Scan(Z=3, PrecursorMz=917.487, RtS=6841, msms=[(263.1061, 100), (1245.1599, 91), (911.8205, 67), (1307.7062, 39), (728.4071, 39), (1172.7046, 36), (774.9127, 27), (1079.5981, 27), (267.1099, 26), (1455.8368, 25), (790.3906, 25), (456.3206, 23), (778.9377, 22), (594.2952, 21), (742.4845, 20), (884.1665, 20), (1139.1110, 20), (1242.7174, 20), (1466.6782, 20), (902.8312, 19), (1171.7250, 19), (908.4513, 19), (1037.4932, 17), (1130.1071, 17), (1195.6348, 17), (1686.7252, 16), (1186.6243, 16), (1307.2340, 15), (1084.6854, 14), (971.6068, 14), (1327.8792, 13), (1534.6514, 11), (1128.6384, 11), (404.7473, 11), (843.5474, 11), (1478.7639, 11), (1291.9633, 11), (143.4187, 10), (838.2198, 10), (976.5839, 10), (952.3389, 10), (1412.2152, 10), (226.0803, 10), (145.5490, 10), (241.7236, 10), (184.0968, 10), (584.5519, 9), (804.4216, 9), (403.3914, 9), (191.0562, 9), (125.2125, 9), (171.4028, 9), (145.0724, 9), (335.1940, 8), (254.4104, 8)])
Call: HEDLVNSIESK(succ)NLSLQTGTKPVLK
P(correct): 0.90
Modifications: succinylation on K11 | Calculated monoisotopic mass: 2749.4498 Da | Share of listed intensity explained: 29% | Cleavages seen: 13 of 23 | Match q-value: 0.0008 | Protein match: Cytochrome b-c1 complex subunit 1, mitochondrial (COR1, P07256) | Location: 216-239
Peak assignments:
mz,ion
911.8205,precursor-NH3³⁺
267.1099,b(2)
790.3906,b(13)²⁺
456.3206,y(4)
594.2952,b(5)
742.4845,y(7)
1466.6782,b(12)
1171.7250,y(11)
908.4513,b(8)
1037.4932,b(9)
1307.2340,y(23)²⁺
1084.6854,y(10)
971.6068,y(9)
1128.6384,y(20)²⁺
843.5474,y(8)

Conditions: This one is from Saccharomyces cerevisiae. The study maps lysine succinylation of proteins in purified mitochondria of Saccharomyces cerevisiae. Mitoplasts from wild type and an LSC1 deletion strain (succinyl-CoA ligase subunit) were analysed in biological triplicates, with anti-succinyllysine enrichment and a protein background aliquot. Conditions of this sample: material: mitochondria (mitoplasts); genotype: wild type; extract: anti-succinyllysine enrichment. Proteins were digested with trypsin. Tandem mass spectra were obtained on LTQ Orbitrap Elite by means of HCD fragmentation.